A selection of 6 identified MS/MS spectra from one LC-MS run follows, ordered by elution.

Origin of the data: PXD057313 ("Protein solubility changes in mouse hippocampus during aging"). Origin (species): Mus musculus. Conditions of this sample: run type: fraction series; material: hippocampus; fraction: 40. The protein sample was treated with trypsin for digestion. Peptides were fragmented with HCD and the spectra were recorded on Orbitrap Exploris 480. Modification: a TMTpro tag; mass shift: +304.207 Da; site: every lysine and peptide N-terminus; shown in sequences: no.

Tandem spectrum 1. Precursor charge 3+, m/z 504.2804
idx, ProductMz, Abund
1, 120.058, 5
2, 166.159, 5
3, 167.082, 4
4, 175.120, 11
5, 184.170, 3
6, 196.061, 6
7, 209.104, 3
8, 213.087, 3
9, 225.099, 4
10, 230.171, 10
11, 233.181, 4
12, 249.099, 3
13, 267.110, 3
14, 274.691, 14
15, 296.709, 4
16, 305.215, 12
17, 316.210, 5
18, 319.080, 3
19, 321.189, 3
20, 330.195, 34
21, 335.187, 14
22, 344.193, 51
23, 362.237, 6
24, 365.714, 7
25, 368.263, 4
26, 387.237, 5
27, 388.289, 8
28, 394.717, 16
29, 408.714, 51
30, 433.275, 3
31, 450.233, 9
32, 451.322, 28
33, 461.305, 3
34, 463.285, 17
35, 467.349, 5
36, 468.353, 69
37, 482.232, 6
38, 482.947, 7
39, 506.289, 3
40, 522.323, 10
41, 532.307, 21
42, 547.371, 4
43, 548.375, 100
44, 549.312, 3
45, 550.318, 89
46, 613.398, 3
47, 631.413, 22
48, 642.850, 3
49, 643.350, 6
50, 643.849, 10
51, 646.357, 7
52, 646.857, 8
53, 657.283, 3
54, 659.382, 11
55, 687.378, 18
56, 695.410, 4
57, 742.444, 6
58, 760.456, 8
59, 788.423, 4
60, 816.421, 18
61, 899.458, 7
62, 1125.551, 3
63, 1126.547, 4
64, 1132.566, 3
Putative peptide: GTSHEM[Oxidation]PK, high
Elemental formula: C52[13C]14H109N13[15N]4O20S
Calculated mass: 1509.8107 Da
Bond coverage: 7 of 7
Protein's organism: Mus musculus
Measured neutral mass: 1509.819 Da
Marked peaks:
m/z 225.099: int. SH
m/z 249.099: int. HE-H2O
m/z 267.110: int. HE
m/z 274.691: y2++
m/z 305.215: whole tag
m/z 335.187: b4-H2O++
m/z 344.193: b4++
m/z 362.237: b1+
m/z 408.714: b5++
m/z 451.322: y1+
m/z 463.285: b2+
m/z 482.232: b6++
m/z 482.947: precursor-CH4SO+++
m/z 522.323: a3+
m/z 532.307: b3-H2O+
m/z 548.375: y2+
m/z 550.318: b3+
m/z 631.413: y3-CH4SO+
m/z 659.382: a4+
m/z 687.378: b4+
m/z 695.410: y3+
m/z 760.456: y4-CH4SO+
m/z 788.423: a5+
m/z 816.421: b5+
m/z 899.458: b6-CH4SO+
m/z 1132.566: y7-NH3+

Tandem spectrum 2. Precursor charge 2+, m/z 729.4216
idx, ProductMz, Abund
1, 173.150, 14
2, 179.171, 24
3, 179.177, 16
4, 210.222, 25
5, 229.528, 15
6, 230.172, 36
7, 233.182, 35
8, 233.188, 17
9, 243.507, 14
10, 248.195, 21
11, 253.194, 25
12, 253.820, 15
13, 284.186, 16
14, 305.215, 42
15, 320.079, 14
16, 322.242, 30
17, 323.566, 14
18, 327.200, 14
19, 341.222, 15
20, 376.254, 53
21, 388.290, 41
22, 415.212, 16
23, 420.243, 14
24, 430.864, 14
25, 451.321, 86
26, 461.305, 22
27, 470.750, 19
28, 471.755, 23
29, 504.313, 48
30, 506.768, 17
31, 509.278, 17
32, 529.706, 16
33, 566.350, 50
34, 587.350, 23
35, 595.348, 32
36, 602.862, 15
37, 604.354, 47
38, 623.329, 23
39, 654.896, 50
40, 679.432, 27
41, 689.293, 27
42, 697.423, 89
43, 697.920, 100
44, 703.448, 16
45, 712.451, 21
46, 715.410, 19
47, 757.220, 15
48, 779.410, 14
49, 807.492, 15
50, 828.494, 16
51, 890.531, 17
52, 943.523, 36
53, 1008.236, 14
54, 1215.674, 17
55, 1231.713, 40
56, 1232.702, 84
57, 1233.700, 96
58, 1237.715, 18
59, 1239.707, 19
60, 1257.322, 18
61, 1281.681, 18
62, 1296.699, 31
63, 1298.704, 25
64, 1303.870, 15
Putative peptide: AQM[Oxidation]QIDK, high
Elemental formula: C50[13C]14H110N12[15N]4O19S
Calculated mass: 1456.8205 Da
Bond coverage: 6 of 6
Measured neutral mass: 1456.829 Da
Marked peaks:
m/z 305.215: whole tag
m/z 376.254: b1+
m/z 451.321: y1+
m/z 504.313: b2+
m/z 566.350: y2+
m/z 587.350: b3-CH4SO+
m/z 679.432: y3+
m/z 697.423: precursor-CH4SO++
m/z 697.920: precursor-CH4SO++ isotope
m/z 715.410: b4-CH4SO+
m/z 779.410: b4+
m/z 807.492: y4+
m/z 828.494: b5-CH4SO+
m/z 890.531: y5-CH4SO+
m/z 943.523: b6-CH4SO+

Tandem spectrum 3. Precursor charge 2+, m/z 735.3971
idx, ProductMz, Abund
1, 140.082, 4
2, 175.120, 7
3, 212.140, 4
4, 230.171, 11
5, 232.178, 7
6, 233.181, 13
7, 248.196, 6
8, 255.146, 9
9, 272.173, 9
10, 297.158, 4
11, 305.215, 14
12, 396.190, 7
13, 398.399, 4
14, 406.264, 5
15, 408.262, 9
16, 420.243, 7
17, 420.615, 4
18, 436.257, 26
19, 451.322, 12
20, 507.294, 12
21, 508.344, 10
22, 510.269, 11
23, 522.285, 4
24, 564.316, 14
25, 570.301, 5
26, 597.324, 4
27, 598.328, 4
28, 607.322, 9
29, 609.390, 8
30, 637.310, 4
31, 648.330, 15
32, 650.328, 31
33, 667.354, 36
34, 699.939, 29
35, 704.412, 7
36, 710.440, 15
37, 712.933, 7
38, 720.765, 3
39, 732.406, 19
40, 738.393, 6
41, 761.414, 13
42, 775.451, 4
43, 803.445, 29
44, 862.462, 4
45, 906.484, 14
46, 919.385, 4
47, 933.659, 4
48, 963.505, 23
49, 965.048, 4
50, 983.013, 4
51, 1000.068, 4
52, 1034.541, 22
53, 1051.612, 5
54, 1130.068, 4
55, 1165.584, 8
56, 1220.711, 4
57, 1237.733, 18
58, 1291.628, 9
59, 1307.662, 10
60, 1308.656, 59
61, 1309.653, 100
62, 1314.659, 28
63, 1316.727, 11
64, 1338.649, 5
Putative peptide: MAGPAAPPGGSPR, high
Elemental formula: C57[13C]7H105N17[15N]2O18S
Calculated mass: 1468.7781 Da
Bond coverage: 8 of 12
Protein's organism: Mus musculus
Measured neutral mass: 1468.780 Da
Marked peaks:
m/z 175.120: y1+
m/z 255.146: y2-NH3+
m/z 272.173: y2+
m/z 297.158: int. AGPA
m/z 305.215: whole tag
m/z 396.190: int. PPGGS
m/z 408.262: a1+
m/z 436.257: b1+
m/z 507.294: b2+
m/z 564.316: b3+
m/z 570.301: y6+
m/z 650.328: y7-NH3+
m/z 667.354: y7+
m/z 704.412: a5+
m/z 732.406: b5+
m/z 738.393: y8+
m/z 775.451: a6+
m/z 803.445: b6+
m/z 906.484: y10+
m/z 963.505: y11+
m/z 1034.541: y12+

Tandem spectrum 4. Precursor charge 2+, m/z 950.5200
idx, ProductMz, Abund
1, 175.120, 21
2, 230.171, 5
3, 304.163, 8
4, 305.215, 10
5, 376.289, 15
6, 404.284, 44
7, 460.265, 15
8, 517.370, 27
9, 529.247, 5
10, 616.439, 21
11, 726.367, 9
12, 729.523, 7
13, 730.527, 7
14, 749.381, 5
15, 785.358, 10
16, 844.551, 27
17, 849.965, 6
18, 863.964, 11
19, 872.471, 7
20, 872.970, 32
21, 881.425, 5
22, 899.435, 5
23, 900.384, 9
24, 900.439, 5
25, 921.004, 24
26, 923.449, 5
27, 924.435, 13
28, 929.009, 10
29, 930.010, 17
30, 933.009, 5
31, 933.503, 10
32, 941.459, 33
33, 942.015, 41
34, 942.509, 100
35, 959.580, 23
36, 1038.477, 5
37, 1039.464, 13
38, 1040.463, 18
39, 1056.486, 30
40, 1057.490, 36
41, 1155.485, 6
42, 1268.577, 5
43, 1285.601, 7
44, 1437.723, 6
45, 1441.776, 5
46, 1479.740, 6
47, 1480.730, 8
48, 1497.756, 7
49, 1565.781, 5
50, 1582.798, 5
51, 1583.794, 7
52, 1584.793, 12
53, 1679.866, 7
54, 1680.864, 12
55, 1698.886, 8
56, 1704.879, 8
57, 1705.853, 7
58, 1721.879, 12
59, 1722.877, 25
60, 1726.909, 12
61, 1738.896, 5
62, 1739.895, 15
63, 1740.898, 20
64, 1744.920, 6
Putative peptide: VLVLDDTNHERER, high
Elemental formula: C74[13C]7H135N23[15N]2O27
Calculated mass: 1899.0135 Da
Bond coverage: 10 of 12
Protein's organism: Mus musculus
Measured neutral mass: 1899.025 Da
Marked peaks:
m/z 175.120: y1+
m/z 304.163: y2+
m/z 305.215: whole tag
m/z 376.289: a1+
m/z 404.284: b1+
m/z 460.265: y3+
m/z 517.370: b2+
m/z 616.439: b3+
m/z 726.367: y5+
m/z 729.523: b4+
m/z 844.551: b5+
m/z 923.449: y7-H2O+
m/z 924.435: y7-NH3+
m/z 941.459: y7+
m/z 959.580: b6+
m/z 1038.477: y8-H2O+
m/z 1039.464: y8-NH3+
m/z 1056.486: y8+
m/z 1057.490: y8+ isotope

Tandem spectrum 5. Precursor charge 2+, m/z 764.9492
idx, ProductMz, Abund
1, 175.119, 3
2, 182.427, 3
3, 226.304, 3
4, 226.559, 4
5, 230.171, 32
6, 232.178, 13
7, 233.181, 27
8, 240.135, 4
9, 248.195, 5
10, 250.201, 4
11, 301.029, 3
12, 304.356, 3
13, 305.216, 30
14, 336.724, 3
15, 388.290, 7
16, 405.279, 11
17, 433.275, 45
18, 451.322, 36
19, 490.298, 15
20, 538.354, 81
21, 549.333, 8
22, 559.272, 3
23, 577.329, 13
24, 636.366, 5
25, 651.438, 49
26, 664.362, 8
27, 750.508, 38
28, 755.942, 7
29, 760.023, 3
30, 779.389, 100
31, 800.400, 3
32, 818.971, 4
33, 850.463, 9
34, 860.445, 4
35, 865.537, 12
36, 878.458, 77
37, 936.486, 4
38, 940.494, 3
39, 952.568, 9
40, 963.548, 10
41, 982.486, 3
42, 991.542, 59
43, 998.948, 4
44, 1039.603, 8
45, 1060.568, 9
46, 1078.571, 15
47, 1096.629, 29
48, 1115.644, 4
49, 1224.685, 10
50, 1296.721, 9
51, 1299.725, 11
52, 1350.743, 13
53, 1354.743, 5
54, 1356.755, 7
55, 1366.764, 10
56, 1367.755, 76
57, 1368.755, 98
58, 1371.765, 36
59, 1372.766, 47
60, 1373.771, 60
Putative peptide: QGSSDVISK, high
Elemental formula: C53[13C]14H115N13[15N]4O22
Calculated mass: 1527.8754 Da
Bond coverage: 8 of 8
Protein's organism: Mus musculus
Measured neutral mass: 1527.884 Da
Marked peaks:
m/z 305.216: whole tag
m/z 405.279: a1+
m/z 433.275: b1+
m/z 451.322: y1+
m/z 490.298: b2+
m/z 538.354: y2+
m/z 549.333: a3+
m/z 577.329: b3+
m/z 636.366: a4+
m/z 651.438: y3+
m/z 664.362: b4+
m/z 750.508: y4+
m/z 755.942: precursor-H2O++
m/z 779.389: b5+
m/z 850.463: a6+
m/z 860.445: b6-H2O+
m/z 865.537: y5+
m/z 878.458: b6+
m/z 952.568: y6+
m/z 963.548: a7+
m/z 991.542: b7+
m/z 1039.603: y7+
m/z 1060.568: b8-H2O+
m/z 1078.571: b8+
m/z 1096.629: y8+

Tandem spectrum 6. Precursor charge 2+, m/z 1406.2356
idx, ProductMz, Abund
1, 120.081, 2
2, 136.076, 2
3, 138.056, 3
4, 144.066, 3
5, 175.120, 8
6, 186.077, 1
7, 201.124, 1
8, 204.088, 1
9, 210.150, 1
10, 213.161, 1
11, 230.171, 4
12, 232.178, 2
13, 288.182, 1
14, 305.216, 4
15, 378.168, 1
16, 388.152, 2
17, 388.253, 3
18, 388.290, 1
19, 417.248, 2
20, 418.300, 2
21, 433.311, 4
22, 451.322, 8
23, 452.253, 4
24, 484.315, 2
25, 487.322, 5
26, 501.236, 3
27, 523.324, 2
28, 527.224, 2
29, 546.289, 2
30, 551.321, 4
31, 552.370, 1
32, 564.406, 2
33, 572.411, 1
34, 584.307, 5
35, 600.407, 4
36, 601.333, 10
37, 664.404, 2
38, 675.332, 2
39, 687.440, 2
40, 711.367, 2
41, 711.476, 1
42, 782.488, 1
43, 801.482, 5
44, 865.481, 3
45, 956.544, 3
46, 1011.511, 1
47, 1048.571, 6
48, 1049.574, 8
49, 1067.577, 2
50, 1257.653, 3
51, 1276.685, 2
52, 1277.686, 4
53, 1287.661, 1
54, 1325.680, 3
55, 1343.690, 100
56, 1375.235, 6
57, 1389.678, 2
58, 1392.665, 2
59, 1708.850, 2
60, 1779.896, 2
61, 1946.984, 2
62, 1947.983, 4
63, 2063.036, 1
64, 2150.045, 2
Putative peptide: M[Oxidation]VISNPAATQSDIDFLIEEIER, fairly high
Elemental formula: C116[13C]7H200N28[15N]2O42S
Calculated mass: 2810.4333 Da
Bond coverage: 10 of 21
Protein's organism: Mus musculus
Measured neutral mass: 2810.457 Da
Marked peaks:
m/z 120.081: immonium F
m/z 175.120: y1+
m/z 305.216: whole tag
m/z 417.248: y3+
m/z 452.253: b1+
m/z 487.322: b2-CH4SO+
m/z 523.324: a2+
m/z 546.289: y4+
m/z 551.321: b2+
m/z 600.407: b3-CH4SO+
m/z 664.404: b3+
m/z 675.332: y5+
m/z 687.440: b4-CH4SO+
m/z 801.482: b5-CH4SO+
m/z 865.481: b5+
m/z 1048.571: y8+
m/z 1049.574: y8+ isotope
m/z 1276.685: y10+
m/z 1946.984: y17+